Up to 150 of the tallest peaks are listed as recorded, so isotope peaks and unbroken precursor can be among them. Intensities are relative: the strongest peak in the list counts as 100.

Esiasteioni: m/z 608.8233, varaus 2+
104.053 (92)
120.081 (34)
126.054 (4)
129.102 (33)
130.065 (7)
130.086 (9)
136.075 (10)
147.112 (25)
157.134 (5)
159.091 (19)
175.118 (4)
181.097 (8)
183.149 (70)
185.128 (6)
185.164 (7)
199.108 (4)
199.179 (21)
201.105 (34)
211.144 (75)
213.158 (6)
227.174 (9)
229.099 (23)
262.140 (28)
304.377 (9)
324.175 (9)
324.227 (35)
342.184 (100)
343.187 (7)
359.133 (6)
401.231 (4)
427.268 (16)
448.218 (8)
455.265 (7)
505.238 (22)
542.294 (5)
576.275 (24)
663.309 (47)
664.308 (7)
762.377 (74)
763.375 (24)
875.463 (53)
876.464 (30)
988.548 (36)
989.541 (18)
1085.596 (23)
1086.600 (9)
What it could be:
#1 MPLIVSAGWDK, very strong, 99%
Modifications: none; Theoretical neutral mass: 1215.6322 Da; Share of listed intensity explained: 88%; Cleavages seen: 10 of 10; Precursor neutral mass: 1215.632 Da
Peak assignments:
- imm M, 104.05
- y_1-H2O, 129.10
- y_1-NH3, 130.09
- y_1, 147.11
- imm W, 159.09
- int. PL-CO, 183.15
- int. IV-CO, 185.16
- int. LI-CO, 199.18
- a_2, 201.11
- int. PL, 211.14
- int. IV, 213.16
- int. LI, 227.17
- b_2, 229.10
- y_2, 262.14
- b_3-H2O, 324.18
- int. PLI, 324.23
- b_3, 342.18
- b_3 isotope, 343.19
- int. GWD, 359.13
- y_3, 448.22
- b_4, 455.27
- y_4, 505.24
- y_5, 576.28
- y_6, 663.31
- y_6 isotope, 664.31
- y_7, 762.38
- y_7 isotope, 763.38
- y_8, 875.46
- y_8 isotope, 876.46
- y_9, 988.55
- y_10, 1085.60
- y_10 isotope, 1086.60

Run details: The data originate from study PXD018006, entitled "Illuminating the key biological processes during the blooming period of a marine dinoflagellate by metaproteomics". This one is from Prorocentrum donghaiense. Sample conditions: material: cells (field phytoplankton); setting: coastal sea, dinoflagellate bloom area; extract: tryptic peptides, high-pH reversed-phase fraction. The proteins were cleaved with trypsin. Mass spectrometer Q Exactive HF, fragmentation HCD.